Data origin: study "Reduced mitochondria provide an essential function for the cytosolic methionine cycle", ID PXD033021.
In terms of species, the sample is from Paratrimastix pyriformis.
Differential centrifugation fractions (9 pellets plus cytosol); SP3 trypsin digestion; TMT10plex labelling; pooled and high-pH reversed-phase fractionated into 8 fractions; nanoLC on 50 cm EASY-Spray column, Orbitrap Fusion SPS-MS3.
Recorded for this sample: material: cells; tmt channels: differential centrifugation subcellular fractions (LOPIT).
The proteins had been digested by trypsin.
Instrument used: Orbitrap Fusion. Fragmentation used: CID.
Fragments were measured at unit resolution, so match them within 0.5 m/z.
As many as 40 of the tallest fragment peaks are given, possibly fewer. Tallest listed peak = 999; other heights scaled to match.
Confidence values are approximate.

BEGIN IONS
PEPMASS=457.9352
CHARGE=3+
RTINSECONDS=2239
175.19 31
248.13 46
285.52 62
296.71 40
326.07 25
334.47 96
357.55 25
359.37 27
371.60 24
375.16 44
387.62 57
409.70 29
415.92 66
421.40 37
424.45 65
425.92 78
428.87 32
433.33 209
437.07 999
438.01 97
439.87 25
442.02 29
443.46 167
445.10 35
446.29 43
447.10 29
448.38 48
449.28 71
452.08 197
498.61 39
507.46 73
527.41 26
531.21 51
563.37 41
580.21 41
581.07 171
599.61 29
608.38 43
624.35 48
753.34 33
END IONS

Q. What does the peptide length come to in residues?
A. A total of 11 residues.

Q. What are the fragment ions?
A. y1 at 175.19, b6^2 at 421.40, y9-17^2 at 437.07, precursor-18^3 at 452.08, b8^2 at 507.46, y5 at 531.21

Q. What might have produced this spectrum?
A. (+229.16)-RPSTAVATPSR
Conf.: fairly high, 90%

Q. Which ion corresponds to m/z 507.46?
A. The signal at m/z 507.46 corresponds to b8^2, namely the first 8 residues (RPSTAVAT), charge 2+.

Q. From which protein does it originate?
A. Uncharacterized protein (PAPYR_9296, A0ABQ8U8R2), residues 362 to 372.

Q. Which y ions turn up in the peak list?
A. y1 and y5.

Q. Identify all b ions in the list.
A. b6 and b8.